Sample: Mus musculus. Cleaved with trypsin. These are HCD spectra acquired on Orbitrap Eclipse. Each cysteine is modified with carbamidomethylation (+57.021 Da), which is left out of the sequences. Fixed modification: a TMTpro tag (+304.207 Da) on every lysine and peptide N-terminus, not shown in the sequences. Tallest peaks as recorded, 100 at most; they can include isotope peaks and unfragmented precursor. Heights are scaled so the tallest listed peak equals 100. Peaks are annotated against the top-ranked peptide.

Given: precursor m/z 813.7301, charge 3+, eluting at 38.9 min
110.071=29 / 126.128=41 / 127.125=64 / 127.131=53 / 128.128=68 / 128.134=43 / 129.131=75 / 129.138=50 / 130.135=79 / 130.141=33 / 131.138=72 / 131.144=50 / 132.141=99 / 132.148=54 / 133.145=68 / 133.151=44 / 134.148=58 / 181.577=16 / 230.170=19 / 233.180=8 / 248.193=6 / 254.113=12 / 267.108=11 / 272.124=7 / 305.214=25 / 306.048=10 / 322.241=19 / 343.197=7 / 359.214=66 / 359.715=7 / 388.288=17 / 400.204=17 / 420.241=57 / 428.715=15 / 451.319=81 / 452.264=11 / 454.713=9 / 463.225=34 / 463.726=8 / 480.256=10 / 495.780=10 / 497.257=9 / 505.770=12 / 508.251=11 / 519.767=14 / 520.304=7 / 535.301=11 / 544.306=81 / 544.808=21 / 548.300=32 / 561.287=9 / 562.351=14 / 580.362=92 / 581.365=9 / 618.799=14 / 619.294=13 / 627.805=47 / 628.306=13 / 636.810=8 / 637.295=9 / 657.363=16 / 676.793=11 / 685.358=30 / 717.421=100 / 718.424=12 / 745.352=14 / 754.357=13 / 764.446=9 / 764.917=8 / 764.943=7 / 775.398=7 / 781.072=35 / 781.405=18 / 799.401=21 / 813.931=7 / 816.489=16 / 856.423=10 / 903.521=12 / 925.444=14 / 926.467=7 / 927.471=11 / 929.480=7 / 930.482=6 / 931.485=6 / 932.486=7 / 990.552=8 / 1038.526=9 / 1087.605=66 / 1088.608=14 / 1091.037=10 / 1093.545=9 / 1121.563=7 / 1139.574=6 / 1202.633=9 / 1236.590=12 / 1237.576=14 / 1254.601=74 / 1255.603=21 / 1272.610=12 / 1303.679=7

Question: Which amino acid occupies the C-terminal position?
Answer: Residue: lysine (K).

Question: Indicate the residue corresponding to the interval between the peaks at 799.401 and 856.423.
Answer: Here the gap is 57.022, a match for glycine (G) with its residue mass of 57.021.

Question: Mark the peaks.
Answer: immonium H = 110.071, reporter ion = 126.128, reporter ion = 127.125, reporter ion = 127.131, reporter ion = 128.128, reporter ion = 128.134, reporter ion = 129.131, reporter ion = 129.138, reporter ion = 130.135, reporter ion = 130.141, reporter ion = 131.138, reporter ion = 131.144, reporter ion = 132.141, reporter ion = 132.148, reporter ion = 133.145, reporter ion = 133.151, reporter ion = 134.148, int PSS-H2O = 254.113, int HE = 267.108, int PSS = 272.124, cleaved tag = 305.214, y3 2+ = 359.214, y3 2+ isotope = 359.715, b4 2+ = 400.204, b1 = 420.241, b5 2+ = 428.715, y1 = 451.319, y5 2+ = 452.264, b6-H3PO4 2+ = 463.225, b6-H3PO4 2+ isotope = 463.726, y6 2+ = 495.780, int PSSVH = 508.251, b7-H3PO4 2+ = 519.767, a2 = 520.304, y7-H2O 2+ = 535.301, y7 2+ = 544.306, y7 2+ isotope = 544.808, b2 = 548.300, y2-H2O = 562.351, y2 = 580.362, y2 isotope = 581.365, b9-H3PO4 2+ = 627.805, b9-H3PO4 2+ isotope = 628.306, int PSSVHE = 637.295, a3 = 657.363, b9 2+ = 676.793, b3 = 685.358, y3 = 717.421, y3 isotope = 718.424, precursor-H3PO4 3+ = 781.072, precursor-H3PO4 3+ isotope = 781.405, b4 = 799.401, y4 = 816.489, b5 = 856.423, y5 = 903.521, b6-H3PO4 = 925.444, y6 = 990.552, b7-H3PO4 = 1038.526, y7 = 1087.605, y7 isotope = 1088.608, b8-H3PO4 = 1139.574, y8 = 1202.633, b9-H3PO4 = 1254.601, b9-H3PO4 isotope = 1255.603, y9 = 1303.679

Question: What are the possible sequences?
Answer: DQHNGS[Phospho]LTDPSSVHEK - 0.99

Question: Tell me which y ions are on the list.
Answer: y1, y2, y3, y4, y5, y6, y7, y8 and y9.

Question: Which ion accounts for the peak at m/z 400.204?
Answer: What appears at m/z 400.204 is b4 2+, namely the first 4 residues (DQHN), charge 2+.